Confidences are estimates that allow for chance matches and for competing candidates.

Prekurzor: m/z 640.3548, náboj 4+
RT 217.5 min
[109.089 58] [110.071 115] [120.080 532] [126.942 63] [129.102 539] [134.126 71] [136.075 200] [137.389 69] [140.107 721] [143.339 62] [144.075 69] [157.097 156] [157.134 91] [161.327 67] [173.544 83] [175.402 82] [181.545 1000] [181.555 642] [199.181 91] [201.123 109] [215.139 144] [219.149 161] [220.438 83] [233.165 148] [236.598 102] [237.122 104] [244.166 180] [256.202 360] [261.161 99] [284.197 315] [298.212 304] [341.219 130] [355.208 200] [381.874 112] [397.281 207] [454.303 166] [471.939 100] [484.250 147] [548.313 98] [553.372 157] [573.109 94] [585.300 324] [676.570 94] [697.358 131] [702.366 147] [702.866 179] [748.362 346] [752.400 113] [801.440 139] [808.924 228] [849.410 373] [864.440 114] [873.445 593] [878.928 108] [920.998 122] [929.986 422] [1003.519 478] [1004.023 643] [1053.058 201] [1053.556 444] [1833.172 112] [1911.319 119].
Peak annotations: 355.21 y3 +HAK, 484.25 y4 +E, 585.30 y5 +T, 748.36 y6 +Y, 849.41 y7 +T, 702.37 y12 2+, 808.92 y14 2+ +NV, 873.45 y15 2+ +E, 929.99 y16 2+ +L, 1003.52 y17 2+ +F, 1053.06 y18 2+ +V, 801.44 y20 3+ +LK[Propionyl], 157.10 b2 +GV, 454.30 b4 +LK[Propionyl], 553.37 b5 +V, 201.12 y2-NH3, 864.44 y15-H2O 2+, 129.10 a2, 233.17 internal FL-CO, 256.20 internal K[Propionyl]V-CO, 261.16 internal FL, 284.20 internal K[Propionyl]V, 298.21 internal LK[Propionyl], 397.28 internal VLK[Propionyl], 110.07 imm. H, 120.08 imm. F, 136.08 imm. Y, 702.87 y12 2+ M+1, 1004.02 y17 2+ M+1, 1053.56 y18 2+ M+1
Rank 1: GVLK[Propionyl]VFLENVIRDAVTYTEHAK 90%
Modifications: propionylation on K4; Molecular formula: C117H188N30O34; From protein: Histone H4 (H4C1, P62805); Protein positions: 57-78; Organism: Homo sapiens; Observed mass: 2557.390 Da; Stretches of unproven order: G1-V2, L3-K4, N9-V10, I11-V15, H20-K22

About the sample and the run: The study covers Escherichia coli and Homo sapiens. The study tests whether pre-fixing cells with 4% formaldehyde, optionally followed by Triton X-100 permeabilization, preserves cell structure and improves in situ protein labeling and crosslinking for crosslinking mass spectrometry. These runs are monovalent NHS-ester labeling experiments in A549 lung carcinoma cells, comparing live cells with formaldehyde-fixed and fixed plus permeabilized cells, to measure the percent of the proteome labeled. Recorded for this sample: strain: A549; material: cells; treatment: 4% formaldehyde fixation; dose: 1 mM labeling reagent; time: 30 min labeling; medium: Ham's F-12K with 10% FBS. Digestion: trypsin. The measurements used Orbitrap Eclipse as the mass spectrometer and HCD for fragmentation.